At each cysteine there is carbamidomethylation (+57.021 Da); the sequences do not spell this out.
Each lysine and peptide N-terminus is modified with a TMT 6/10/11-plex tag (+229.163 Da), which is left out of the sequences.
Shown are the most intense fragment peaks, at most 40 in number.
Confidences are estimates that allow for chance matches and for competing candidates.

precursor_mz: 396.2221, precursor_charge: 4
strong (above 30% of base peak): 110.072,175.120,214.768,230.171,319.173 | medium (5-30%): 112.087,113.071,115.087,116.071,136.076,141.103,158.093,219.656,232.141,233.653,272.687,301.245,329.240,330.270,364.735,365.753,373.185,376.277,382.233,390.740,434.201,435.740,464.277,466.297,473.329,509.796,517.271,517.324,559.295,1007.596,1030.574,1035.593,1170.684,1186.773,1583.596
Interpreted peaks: immonium H 110.072 | immonium R-17 112.087 | y1-17 158.093 | y1 175.120 | intact tag 230.171 | y2 232.141 | b2(2+) 233.653 | a1 301.245 | y3 319.173 | b1 329.240 | b5(2+) 390.740 | y4 434.201 | b2 466.297 | a8 1007.596 | b8 1035.593
Best match: VHASRPASLDSGR
Estimated confidence: 99%
Elemental formula: C63[13C]4H113N22[15N]O21; Theoretical neutral mass: 1580.8586 Da; Error: +0.4 ppm; Intensity explained: 59%; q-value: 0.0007; From protein: Girdin (CCDC88A, Q3V6T2); Species: Homo sapiens

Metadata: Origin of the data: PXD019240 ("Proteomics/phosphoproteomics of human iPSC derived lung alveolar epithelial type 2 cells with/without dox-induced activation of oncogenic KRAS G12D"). The sample material stems from Homo sapiens. Recorded for this sample: strain: iPSC line with NKX2-1 GFP and SFTPC tdTomato reporters; material: iPSC-derived alveolar epithelial type 2 cells; genotype: doxycycline-inducible KRAS G12D in AAVS1; extract: whole proteome; tmt mix: doxycycline vs vehicle. Protein cleavage by trypsin. Measurements were performed with Q Exactive HF-X as the instrument. The peak lists were processed by MaxQuant, which moves fragments of known charge to their 1+ m/z.